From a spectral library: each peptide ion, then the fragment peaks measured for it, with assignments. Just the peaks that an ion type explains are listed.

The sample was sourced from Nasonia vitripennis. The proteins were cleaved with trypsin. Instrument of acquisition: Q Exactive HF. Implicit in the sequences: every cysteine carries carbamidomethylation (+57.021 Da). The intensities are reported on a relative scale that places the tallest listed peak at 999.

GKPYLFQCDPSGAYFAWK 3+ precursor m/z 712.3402
147.1126 263 y1
157.0970 141 int PS-CO
159.0911 275 imm. W
169.0968 61 b2-NH3
185.0918 150 int PS
186.1235 472 b2
233.1276 203 int PY-CO
261.1227 334 int PY
276.0649 136 int CD
276.1336 142 int FQ
333.1929 279 y2
374.2070 353 int PYL
404.2308 212 y3
513.7564 376 y9 2+
521.2739 172 int PYLF
531.3259 64 a5
551.1900 112 int FQCD
551.2954 217 y4
559.3260 193 b5
706.3879 127 b6
714.3634 199 y5
785.3944 107 y6
834.4427 138 b7
842.4182 471 y7
929.4485 541 y8
1008.5030 130 y9-H2O
1026.5044 999 y9
1109.5137 342 b9
1141.5242 145 y10
1301.5618 118 y11
ID confidence: 99%

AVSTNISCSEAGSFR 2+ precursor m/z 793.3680
143.1175 198 a2
171.0754 45 int ST-H2O
171.1120 159 b2
175.1187 57 y1
189.0868 23 int ST
200.1383 30 int NI-CO
216.0966 52 int TN
228.1335 47 int NI
240.1333 50 b3-H2O
258.1437 54 b3
285.1174 60 int STN-H2O
303.1291 96 int STN
341.1807 46 b4-H2O
416.2126 50 int STNI
455.2209 48 b5-H2O
466.2398 117 y4
473.2310 27 b5
537.2773 87 y5
586.3169 46 b6
753.3459 124 y7
913.3787 221 y8
1000.4117 999 y9
1113.4984 206 y10
1227.5377 168 y11
1328.5862 90 y12
1415.6179 144 y13
ID confidence: 99%

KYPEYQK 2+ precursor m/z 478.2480
70.0657 38 imm. P
84.0444 30 imm. E-H2O
84.0813 459 imm. K-NH3
101.1076 29 a1
102.0550 29 imm. E
129.1022 999 y1-H2O
130.0863 69 y1-NH3
136.0756 155 imm. Y
147.1122 168 y1
257.1601 29 y2-H2O
274.1550 29 b2-H2O
292.1646 78 b2
390.1640 80 int YPE
438.2330 75 y3
518.2216 48 int PEYQ
664.3289 443 y5
827.3850 38 y6
ID confidence: 99%